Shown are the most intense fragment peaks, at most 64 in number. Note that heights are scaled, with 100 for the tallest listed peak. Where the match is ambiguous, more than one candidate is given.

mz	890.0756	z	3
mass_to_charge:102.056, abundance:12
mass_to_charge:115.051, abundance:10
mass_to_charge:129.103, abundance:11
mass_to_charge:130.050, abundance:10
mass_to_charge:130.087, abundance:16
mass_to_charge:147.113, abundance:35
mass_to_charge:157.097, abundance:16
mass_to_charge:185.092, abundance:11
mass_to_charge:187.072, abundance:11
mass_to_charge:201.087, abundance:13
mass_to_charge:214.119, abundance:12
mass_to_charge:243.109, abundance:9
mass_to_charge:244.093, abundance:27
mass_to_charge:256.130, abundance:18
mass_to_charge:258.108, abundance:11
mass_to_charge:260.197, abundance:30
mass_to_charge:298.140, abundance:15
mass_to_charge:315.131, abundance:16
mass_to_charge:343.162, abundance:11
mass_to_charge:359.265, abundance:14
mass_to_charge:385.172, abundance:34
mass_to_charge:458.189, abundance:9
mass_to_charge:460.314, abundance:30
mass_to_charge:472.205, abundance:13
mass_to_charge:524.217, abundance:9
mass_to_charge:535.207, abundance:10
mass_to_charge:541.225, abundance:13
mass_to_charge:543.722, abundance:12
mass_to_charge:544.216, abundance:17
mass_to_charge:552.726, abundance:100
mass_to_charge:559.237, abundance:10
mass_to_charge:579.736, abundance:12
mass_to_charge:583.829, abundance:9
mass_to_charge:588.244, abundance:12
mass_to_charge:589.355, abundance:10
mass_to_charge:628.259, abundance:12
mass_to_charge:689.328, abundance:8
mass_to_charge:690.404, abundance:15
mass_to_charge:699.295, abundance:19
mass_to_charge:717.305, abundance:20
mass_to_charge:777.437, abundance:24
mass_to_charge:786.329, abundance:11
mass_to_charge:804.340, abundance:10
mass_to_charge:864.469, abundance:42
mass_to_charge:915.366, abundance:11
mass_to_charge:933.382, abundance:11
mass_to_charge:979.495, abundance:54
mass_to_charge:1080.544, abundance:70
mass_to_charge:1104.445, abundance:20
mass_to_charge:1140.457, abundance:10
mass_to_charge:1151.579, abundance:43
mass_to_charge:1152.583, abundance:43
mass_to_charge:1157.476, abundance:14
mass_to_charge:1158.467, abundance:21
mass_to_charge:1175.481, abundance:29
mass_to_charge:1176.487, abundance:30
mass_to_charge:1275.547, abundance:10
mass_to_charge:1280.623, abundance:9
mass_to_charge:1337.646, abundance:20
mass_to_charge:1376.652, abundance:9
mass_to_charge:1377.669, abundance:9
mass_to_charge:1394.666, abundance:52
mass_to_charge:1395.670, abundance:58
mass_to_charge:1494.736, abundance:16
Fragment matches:
  147.113 y1+ +K
  260.197 y2+ +I
  359.265 y3+ +V
  460.314 y4+ +T
  589.355 y5+ +E
  690.404 y6+ +T
  777.437 y7+ +S
  864.469 y8+ +S
  979.495 y9+ +D
  1080.544 y10+ +T
  1151.579 y11+ +A
  1280.623 y12+ +E
  1337.646 y13+ +G
  1394.666 y14+ +G
  185.092 b2+ +SP
  256.130 b3+ +A
  385.172 b4+ +E
  472.205 b5+ +S
  559.237 b6+ +S
  717.305 b8+ +SA
  804.340 b9+ +S
  933.382 b10+ +E
  1104.445 b12+ +NG
  1175.481 b13+ +A
  129.103 y1-H2O+
  130.087 y1-NH3+
  1376.652 y14-H2O+
  689.328 y14-NH3++
  541.225 b6-H2O+
  628.259 b7-H2O+
  699.295 b8-H2O+
  786.329 b9-H2O+
  915.366 b10-H2O+
  1157.476 b13-H2O+
  1158.467 b13-NH3+
  157.097 a2+
  115.051 internal-GG
  187.072 internal-GE
  201.087 internal-AE
  214.119 internal-VGG
  243.109 internal-NGA
  244.093 internal-EN
  258.108 internal-GEA
  298.140 internal-PAE
  315.131 internal-GGEA
  343.162 internal-VGGE
  102.056 Imm-E
  1152.583 y11+ iso1
  1176.487 b13+ iso1
  1395.670 y14+ iso1
Putative IDs:
1. SPAESSSASENGAVGGEATDSSTETVIK | 99%
PTMs: none
Calculated mass: 2667.1995 Da
Mass error: +2.0 ppm
Precursor neutral mass: 2667.205 Da
Order taken from the database: S1-P2, S7-A8, N11-G12

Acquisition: The sample: organism: Arabidopsis thaliana; strain: Col-0; material: purified chloroplasts from rosette leaves; time: about 9 weeks after sowing; medium: potting mix, short day (10 h light); extract: PreOmics iST lysis, S-trap tryptic digest. Proteolysis: trypsin. Instrument used: Q Exactive HF. Fragmentation used: HCD.